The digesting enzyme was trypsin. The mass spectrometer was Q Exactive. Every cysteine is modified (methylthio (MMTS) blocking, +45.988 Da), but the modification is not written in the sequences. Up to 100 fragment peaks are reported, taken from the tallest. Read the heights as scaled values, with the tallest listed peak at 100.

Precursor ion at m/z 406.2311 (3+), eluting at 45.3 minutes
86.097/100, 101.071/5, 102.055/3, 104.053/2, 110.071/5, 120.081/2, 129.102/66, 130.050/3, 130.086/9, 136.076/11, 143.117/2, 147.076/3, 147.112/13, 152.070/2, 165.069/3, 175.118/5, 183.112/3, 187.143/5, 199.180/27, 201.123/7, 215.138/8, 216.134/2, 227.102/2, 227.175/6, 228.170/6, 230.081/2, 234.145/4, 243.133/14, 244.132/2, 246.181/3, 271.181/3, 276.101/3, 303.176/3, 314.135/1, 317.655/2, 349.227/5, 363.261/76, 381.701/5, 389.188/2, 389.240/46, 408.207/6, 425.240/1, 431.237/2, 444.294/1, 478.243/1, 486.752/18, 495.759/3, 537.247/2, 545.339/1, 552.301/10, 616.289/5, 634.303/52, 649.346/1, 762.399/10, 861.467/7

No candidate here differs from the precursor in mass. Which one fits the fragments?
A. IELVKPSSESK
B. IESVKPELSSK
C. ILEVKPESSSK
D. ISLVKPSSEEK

Chosen: C (ILEVKPESSSK).

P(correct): 0.99
Annotated peaks: 147.11 = y1, 234.15 = y2, 408.21 = y4, 537.25 = y5, 634.30 = y6, 317.66 = y6²⁺, 762.40 = y7, 381.70 = y7²⁺, 861.47 = y8, 431.24 = y8²⁺, 495.76 = y9²⁺, 552.30 = y10²⁺, 227.18 = b2, 129.10 = y1-H2O, 130.09 = y1-NH3, 216.13 = y2-H2O, 616.29 = y6-H2O, 486.75 = y9-H2O²⁺, 199.18 = a2, 215.14 = LE-CO internal, 227.10 = PE internal, 228.17 = VK internal, 243.13 = LE internal, 314.14 = PES internal, 86.10 = imm L/I, 102.06 = imm E